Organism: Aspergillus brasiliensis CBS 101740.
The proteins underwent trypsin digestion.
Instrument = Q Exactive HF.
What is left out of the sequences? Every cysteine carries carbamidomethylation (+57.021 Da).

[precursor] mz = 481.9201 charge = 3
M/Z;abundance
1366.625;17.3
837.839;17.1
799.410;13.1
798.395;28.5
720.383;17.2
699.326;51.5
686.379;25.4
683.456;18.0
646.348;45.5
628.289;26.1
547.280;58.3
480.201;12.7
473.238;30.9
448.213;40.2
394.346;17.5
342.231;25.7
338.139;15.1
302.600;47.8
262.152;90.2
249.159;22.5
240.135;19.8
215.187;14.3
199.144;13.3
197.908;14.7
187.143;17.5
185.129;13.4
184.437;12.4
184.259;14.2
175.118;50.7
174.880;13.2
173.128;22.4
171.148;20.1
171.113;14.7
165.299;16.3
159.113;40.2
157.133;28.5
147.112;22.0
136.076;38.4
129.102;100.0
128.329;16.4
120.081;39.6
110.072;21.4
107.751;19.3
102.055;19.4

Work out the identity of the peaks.
175.118 y1 | 262.152 y2 | 448.213 y4 | 547.280 y5 | 646.348 y6 | 628.289 b6 | 699.326 b7 | 798.395 b8

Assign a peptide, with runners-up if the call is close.
  KDDPTAAVVVADSR (confidence 0.99)